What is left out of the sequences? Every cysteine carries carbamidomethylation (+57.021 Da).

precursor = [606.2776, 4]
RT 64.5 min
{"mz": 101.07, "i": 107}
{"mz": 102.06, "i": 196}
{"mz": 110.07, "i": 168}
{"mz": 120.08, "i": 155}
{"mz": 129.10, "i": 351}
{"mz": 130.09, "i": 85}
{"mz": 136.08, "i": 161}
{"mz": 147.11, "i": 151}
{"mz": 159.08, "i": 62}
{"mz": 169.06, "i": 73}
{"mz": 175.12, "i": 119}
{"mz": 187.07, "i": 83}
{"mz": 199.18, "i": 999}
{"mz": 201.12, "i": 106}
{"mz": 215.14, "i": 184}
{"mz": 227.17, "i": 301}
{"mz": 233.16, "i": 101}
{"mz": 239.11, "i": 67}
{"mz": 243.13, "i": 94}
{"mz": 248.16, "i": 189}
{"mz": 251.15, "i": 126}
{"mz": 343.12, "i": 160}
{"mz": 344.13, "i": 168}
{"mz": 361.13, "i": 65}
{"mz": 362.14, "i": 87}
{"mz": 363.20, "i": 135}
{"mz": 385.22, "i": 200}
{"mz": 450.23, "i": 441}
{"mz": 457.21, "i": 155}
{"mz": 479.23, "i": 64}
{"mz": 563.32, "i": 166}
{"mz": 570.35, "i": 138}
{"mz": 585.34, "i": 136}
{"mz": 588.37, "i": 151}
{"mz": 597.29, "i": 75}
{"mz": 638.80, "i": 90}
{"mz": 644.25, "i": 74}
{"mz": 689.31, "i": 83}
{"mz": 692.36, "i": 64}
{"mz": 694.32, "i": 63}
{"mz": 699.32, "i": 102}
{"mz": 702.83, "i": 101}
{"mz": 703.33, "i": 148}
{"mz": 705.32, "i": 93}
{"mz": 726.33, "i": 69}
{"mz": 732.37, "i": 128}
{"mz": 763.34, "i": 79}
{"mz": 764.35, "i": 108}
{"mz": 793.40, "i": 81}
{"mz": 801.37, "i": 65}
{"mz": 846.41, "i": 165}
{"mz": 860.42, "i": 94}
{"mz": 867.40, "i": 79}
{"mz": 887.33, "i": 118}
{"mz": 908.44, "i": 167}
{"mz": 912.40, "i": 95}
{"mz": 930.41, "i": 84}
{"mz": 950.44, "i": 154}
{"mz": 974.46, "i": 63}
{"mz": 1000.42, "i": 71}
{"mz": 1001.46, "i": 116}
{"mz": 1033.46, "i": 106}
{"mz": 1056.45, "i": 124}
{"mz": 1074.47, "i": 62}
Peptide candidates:
1. LHM(+15.99)DMENLQEEKDTEISSTR (confidence 55%)
2. LHMDM(+15.99)ENLQEEKDTEISSTR (confidence 45%)
Localization is not certain.
Source protein: Sarcolemmal membrane-associated protein (Slmap, Q3URD3) | Neutral mass: 2421.081 Da
Fragment matches, assuming the first: 101.07 -> Imm-Q | 102.06 -> Imm-E | 110.07 -> Imm-H | 175.12 -> y1 | 251.15 -> b2 | 363.20 -> y3 | 450.23 -> y4 | 563.32 -> y5 | 638.80 -> y11-H2O 2+ | 644.25 -> b5 | 692.36 -> y6 | 702.83 -> y12-H2O 2+ | 703.33 -> y12-NH3 2+ | 793.40 -> y7 | 887.33 -> b7 | 908.44 -> y8 | 1000.42 -> b8

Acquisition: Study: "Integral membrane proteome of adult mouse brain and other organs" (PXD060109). The origin of the sample is Mus musculus. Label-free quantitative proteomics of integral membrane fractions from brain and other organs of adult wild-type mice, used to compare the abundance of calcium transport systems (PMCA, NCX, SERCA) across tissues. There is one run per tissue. Sample details: genotype: wild type; material: intestine; extract: integral membrane fraction (carbonate-extracted); time: adult. Digestion enzyme: trypsin.